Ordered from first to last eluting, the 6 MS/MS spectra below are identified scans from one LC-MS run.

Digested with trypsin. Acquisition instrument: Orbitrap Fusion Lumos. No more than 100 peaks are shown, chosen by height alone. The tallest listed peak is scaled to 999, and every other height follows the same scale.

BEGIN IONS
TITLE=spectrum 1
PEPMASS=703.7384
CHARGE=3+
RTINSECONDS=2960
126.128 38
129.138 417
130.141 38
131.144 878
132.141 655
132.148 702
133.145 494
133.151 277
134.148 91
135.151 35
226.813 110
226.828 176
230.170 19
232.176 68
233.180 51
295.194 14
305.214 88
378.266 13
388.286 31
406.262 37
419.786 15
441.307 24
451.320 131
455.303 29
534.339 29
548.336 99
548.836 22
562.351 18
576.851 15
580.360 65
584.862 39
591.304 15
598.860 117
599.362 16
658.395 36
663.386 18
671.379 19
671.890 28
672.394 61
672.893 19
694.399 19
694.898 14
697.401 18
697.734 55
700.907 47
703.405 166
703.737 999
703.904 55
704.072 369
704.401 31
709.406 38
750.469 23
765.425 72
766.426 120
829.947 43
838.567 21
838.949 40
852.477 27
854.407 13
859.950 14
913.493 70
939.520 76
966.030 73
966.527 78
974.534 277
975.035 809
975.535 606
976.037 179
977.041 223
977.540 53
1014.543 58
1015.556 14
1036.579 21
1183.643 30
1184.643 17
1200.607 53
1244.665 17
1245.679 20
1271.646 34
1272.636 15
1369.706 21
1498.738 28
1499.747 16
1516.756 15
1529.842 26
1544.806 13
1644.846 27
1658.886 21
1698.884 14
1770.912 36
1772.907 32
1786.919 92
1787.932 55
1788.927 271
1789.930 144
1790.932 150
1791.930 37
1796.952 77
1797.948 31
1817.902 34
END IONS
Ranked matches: {"[TMTpro]-TK[TMTpro]AGETFGEEK[TMTpro]": 0.99}
Error: -0.1 ppm
Residues whose order the peaks leave open: G4-E5
Ions assigned: reporter at 126.128, reporter at 129.138, reporter at 130.141, reporter at 131.144, reporter at 132.141, reporter at 132.148, reporter at 133.145, reporter at 133.151, reporter at 134.148, reporter at 135.151, intact tag at 305.214, a1 at 378.266, b1 at 406.262, b2 2+ at 419.786, y1 at 451.320, b3 2+ at 455.303, b5 2+ at 548.336, b5 2+ isotope at 548.836, y2-H2O at 562.351, y2 at 580.360, b6 2+ at 598.860, b6 2+ isotope at 599.362, b7-H2O 2+ at 663.386, b7 2+ at 672.394, b7 2+ isotope at 672.893, precursor-H2O 3+ at 697.734, b8 2+ at 700.907, precursor 3+ at 703.737, precursor 3+ isotope at 704.072, precursor 3+ 2nd isotope at 704.401, y3 at 709.406, b9 2+ at 765.425, y4 at 766.426, b10 2+ at 829.947, b2 at 838.567, y10 2+ at 852.477, y5 at 913.493, y6 at 1014.543, y8 at 1200.607, y9 at 1271.646, b9 at 1529.842, b10 at 1658.886

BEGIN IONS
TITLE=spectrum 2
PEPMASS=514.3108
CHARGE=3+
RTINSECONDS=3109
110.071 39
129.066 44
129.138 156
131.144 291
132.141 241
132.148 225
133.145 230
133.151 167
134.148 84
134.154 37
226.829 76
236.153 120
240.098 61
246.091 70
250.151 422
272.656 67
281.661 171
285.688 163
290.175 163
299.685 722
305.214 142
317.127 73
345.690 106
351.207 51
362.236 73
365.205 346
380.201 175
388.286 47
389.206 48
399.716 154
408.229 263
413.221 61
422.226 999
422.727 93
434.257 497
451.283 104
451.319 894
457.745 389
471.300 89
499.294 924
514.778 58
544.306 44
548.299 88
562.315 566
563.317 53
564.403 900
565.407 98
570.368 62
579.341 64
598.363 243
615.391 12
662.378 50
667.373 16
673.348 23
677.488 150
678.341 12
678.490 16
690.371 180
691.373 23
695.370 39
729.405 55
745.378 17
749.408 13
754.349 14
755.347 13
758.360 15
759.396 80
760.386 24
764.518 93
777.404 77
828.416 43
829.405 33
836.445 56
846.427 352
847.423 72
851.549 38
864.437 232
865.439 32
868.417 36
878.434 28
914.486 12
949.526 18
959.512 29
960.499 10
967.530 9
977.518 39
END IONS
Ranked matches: {"[TMTpro]-EQQSSILK[TMTpro]": 0.99}
Error: -0.8 ppm
Residues whose order the peaks leave open: none
Ions assigned: reporter at 129.138, reporter at 131.144, reporter at 132.141, reporter at 132.148, reporter at 133.145, reporter at 133.151, reporter at 134.148, reporter at 134.154, intact tag at 305.214, b1 at 434.257, y1 at 451.319, b2-H2O at 544.306, b2 at 562.315, b2 isotope at 563.317, y2 at 564.403, y2 isotope at 565.407, a3 at 662.378, b3-NH3 at 673.348, y3 at 677.488, y3 isotope at 678.490, b3 at 690.371, b3 isotope at 691.373, a4 at 749.408, b4-H2O at 759.396, b4-NH3 at 760.386, y4 at 764.518, b4 at 777.404, a5 at 836.445, b5-H2O at 846.427, b5-H2O isotope at 847.423, y5 at 851.549, b5 at 864.437, b5 isotope at 865.439, a6 at 949.526, b6-H2O at 959.512, b6-NH3 at 960.499, b6 at 977.518

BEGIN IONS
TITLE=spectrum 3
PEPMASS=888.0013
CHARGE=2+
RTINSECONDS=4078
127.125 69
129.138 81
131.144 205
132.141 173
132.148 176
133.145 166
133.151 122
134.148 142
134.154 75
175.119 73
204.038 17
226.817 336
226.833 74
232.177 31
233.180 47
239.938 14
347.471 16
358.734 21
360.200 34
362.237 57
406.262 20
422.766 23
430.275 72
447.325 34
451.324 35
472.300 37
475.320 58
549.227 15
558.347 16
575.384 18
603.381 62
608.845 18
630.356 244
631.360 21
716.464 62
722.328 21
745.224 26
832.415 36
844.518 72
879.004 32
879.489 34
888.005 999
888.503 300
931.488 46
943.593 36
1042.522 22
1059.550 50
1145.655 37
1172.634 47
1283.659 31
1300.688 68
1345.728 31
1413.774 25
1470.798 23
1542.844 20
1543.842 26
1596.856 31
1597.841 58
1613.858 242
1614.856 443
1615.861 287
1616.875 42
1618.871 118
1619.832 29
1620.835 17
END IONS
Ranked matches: {"[TMTpro]-GIQLQVSDAELAAR": 0.99}
Error: -1.6 ppm
Residues whose order the peaks leave open: S7-D8, A9-E10, L11-A13
Ions assigned: reporter at 127.125, reporter at 129.138, reporter at 131.144, reporter at 132.141, reporter at 132.148, reporter at 133.145, reporter at 133.151, reporter at 134.148, reporter at 134.154, y1 at 175.119, b1 at 362.237, y4 at 430.275, a2 at 447.325, b2 at 475.320, a3 at 575.384, b3 at 603.381, y6 at 630.356, y6 isotope at 631.360, b4 at 716.464, y8 at 832.415, b5 at 844.518, precursor-H2O 2+ at 879.004, precursor-NH3 2+ at 879.489, precursor 2+ at 888.005, precursor 2+ isotope at 888.503, y9 at 931.488, b6 at 943.593, y10-NH3 at 1042.522, y10 at 1059.550, b8 at 1145.655, y11 at 1172.634, y12-NH3 at 1283.659, y12 at 1300.688, b10 at 1345.728, y13 at 1413.774

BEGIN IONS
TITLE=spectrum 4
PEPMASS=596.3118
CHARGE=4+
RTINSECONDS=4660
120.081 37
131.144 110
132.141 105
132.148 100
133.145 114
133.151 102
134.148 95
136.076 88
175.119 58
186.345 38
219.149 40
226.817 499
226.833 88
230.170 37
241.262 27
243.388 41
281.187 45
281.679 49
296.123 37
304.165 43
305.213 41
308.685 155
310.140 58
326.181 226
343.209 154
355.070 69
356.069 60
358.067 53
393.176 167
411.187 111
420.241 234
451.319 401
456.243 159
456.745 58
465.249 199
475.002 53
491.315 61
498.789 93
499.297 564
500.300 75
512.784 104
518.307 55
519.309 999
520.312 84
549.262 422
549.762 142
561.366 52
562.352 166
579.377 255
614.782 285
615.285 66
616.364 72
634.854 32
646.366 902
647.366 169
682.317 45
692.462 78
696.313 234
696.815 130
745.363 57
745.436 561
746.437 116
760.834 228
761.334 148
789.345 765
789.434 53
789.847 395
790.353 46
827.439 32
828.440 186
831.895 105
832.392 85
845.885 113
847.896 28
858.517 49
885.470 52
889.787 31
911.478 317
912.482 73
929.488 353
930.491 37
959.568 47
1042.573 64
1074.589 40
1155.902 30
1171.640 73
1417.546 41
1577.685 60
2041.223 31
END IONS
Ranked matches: {"[TMTpro]-SRDDFGDMYEGLLQK[TMTpro]": 0.99}
Error: -0.1 ppm
Residues whose order the peaks leave open: S1-D7
Ions assigned: Imm-F at 120.081, reporter at 131.144, reporter at 132.141, reporter at 132.148, reporter at 133.145, reporter at 133.151, reporter at 134.148, Imm-Y at 136.076, y2-NH3 2+ at 281.679, intact tag at 305.213, y1 at 451.319, b7 2+ at 549.262, b7 2+ isotope at 549.762, y2-H2O at 561.366, y2-NH3 at 562.352, y2 at 579.377, b8 2+ at 614.782, b8 2+ isotope at 615.285, y3 at 692.462, b9 2+ at 696.313, b9 2+ isotope at 696.815, b10 2+ at 760.834, b10 2+ isotope at 761.334, b11 2+ at 789.345, b11 2+ isotope at 789.847, b11 2+ 2nd isotope at 790.353, b12 2+ at 845.885, b11 at 1577.685
Likely also present: [TMTpro]-DVPPDTIVFGVPAR (3+, m/z 596.34): y1 at 175.119, y3 at 343.209, y5 at 499.297, b2 at 519.309, b3 at 616.364, y6 at 646.366, y7 at 745.436, b5 at 828.440, y8 at 858.517, b6 at 929.488, y9 at 959.568, b7 at 1042.573, y10 at 1074.589, y11 at 1171.640

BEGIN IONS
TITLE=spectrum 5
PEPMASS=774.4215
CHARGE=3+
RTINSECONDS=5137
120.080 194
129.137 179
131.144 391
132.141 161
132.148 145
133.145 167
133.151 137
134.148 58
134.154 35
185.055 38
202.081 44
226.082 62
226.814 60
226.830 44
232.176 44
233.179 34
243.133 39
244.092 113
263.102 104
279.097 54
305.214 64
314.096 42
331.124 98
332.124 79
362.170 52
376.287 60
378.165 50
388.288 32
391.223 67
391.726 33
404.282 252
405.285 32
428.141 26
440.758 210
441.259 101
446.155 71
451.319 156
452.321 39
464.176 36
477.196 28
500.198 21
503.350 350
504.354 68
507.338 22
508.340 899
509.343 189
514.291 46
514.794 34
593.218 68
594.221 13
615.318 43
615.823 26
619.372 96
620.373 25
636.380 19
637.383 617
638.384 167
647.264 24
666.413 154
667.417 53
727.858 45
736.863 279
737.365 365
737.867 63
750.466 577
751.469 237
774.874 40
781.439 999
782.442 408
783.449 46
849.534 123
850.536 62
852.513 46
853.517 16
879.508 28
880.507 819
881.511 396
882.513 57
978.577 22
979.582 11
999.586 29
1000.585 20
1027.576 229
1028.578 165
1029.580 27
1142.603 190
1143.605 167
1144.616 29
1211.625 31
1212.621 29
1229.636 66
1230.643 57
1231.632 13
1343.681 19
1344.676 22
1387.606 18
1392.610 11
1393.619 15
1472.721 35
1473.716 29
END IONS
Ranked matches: {"[TMTpro]-VVYDVFDSNEVLEGK[TMTpro]": 0.99}
Error: -0.9 ppm
Residues whose order the peaks leave open: none
Ions assigned: Imm-F at 120.080, reporter at 129.137, reporter at 131.144, reporter at 132.141, reporter at 132.148, reporter at 133.145, reporter at 133.151, reporter at 134.148, reporter at 134.154, int(SN) at 202.081, int(NE-H2O) at 226.082, int(LE) at 243.133, int(NE) at 244.092, int(FD) at 263.102, int(YD) at 279.097, intact tag at 305.214, int(SNE) at 331.124, int(DVF) at 362.170, a1 at 376.287, int(VYD) at 378.165, b1 at 404.282, b1 isotope at 405.285, y1 at 451.319, y1 isotope at 452.321, int(FDSN) at 464.176, int(DVFD) at 477.196, b2 at 503.350, b2 isotope at 504.354, y2 at 508.340, y2 isotope at 509.343, y3-H2O at 619.372, y3-H2O isotope at 620.373, y3 at 637.383, y3 isotope at 638.384, b3 at 666.413, b3 isotope at 667.417, y4 at 750.466, y4 isotope at 751.469, b4 at 781.439, b4 isotope at 782.442, b4 2nd isotope at 783.449, y5 at 849.534, y5 isotope at 850.536, a5 at 852.513, a5 isotope at 853.517, b5 at 880.507, b5 isotope at 881.511, b5 2nd isotope at 882.513, y6 at 978.577, y6 isotope at 979.582, a6 at 999.586, a6 isotope at 1000.585, b6 at 1027.576, b6 isotope at 1028.578, b6 2nd isotope at 1029.580, b7 at 1142.603, b7 isotope at 1143.605, b7 2nd isotope at 1144.616, b8-H2O at 1211.625, b8-H2O isotope at 1212.621, b8 at 1229.636, b8 isotope at 1230.643, b9 at 1343.681, b9 isotope at 1344.676, b10 at 1472.721, b10 isotope at 1473.716

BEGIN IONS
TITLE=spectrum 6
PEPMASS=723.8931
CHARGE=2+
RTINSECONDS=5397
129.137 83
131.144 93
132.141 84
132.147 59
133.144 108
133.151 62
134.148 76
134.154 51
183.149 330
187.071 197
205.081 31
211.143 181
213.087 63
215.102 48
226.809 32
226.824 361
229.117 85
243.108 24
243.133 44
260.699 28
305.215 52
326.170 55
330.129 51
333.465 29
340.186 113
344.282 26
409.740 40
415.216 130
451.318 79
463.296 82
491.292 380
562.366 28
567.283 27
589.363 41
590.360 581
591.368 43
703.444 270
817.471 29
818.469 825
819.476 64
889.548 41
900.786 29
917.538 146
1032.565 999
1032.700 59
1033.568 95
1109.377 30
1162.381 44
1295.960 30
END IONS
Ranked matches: {"[TMTpro]-WVLDVDPIEG": 0.99}
Error: -0.7 ppm
Residues whose order the peaks leave open: P7-I8, E9-G10
Ions assigned: reporter at 129.137, reporter at 131.144, reporter at 132.141, reporter at 132.147, reporter at 133.144, reporter at 133.151, reporter at 134.148, reporter at 134.154, int(PI-CO) at 183.149, y2-H2O at 187.071, y2 at 205.081, int(PI) at 211.143, int(DP) at 213.087, int(DV) at 215.102, int(LD) at 229.117, int(IE) at 243.133, intact tag at 305.215, int(DPI) at 326.170, int(DVD) at 330.129, int(PIE) at 340.186, y4 at 415.216, a1 at 463.296, b1 at 491.292, a2 at 562.366, b2 at 590.360, b2 isotope at 591.368, b3 at 703.444, b4 at 818.469, b4 isotope at 819.476, a5 at 889.548, b5 at 917.538, b6 at 1032.565, b6 isotope at 1033.568